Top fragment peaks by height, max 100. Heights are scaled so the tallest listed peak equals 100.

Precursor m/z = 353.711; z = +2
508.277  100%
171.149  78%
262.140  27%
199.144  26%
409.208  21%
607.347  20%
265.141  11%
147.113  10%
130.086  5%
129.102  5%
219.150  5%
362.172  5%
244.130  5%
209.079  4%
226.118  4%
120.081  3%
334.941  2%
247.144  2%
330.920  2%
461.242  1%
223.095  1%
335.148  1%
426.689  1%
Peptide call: VVVFDK - 99%
Mods: none | Calculated mass: 705.4061 Da | Explained intensity: 92% | Backbone bonds with an ion: 5 of 5
Annotated peaks:
- y1 +K, 147.113
- y2 +D, 262.140
- y3 +F, 409.208
- y4 +V, 508.277
- y5 +V, 607.347
- b2 +VV, 199.144
- y1-H2O, 129.102
- y1-NH3, 130.086
- y2-H2O, 244.130
- a2, 171.149
- VF-CO internal, 219.150
- VF internal, 247.144
- VFD internal, 362.172
- VVFD internal, 461.242
- imm. F, 120.081

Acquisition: The sample was sourced from Homo sapiens. Fragmented using HCD.